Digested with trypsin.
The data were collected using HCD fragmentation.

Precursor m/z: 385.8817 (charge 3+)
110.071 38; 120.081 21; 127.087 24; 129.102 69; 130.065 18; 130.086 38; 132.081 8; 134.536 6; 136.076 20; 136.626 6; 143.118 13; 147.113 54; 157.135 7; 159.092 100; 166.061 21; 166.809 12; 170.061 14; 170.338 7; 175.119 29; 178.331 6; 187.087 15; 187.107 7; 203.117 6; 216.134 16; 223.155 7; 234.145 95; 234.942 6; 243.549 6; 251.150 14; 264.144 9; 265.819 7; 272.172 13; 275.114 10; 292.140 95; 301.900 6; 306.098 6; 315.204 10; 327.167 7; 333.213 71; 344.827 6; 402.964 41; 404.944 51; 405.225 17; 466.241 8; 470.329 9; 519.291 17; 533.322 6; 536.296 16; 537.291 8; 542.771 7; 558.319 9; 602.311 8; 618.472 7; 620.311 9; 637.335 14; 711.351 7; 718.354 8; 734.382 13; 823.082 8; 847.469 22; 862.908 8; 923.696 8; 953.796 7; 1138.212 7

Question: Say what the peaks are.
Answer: 147.113 [y1]; 234.145 [y2]; 333.213 [y3]; 519.291 [y4]; 734.382 [y6]; 847.469 [y7]; 536.296 [b4]; 637.335 [b5]; 129.102 [y1-H2O]; 130.086 [y1-NH3]; 216.134 [y2-H2O]; 315.204 [y3-H2O]; 292.140 [b2-NH3]; 405.225 [b3-NH3]; 203.117 [b3-NH3^2]; 620.311 [b5-NH3]; 187.107 [VS internal]; 223.155 [HI-CO internal]; 251.150 [HI internal]; 466.241 [HINT internal]; 110.071 [H immonium]; 159.092 [W immonium]

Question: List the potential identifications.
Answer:
1. [+43.0058]-KHINTWVSK [0.99]

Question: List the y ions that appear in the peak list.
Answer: y1, y2, y3, y4, y6 and y7.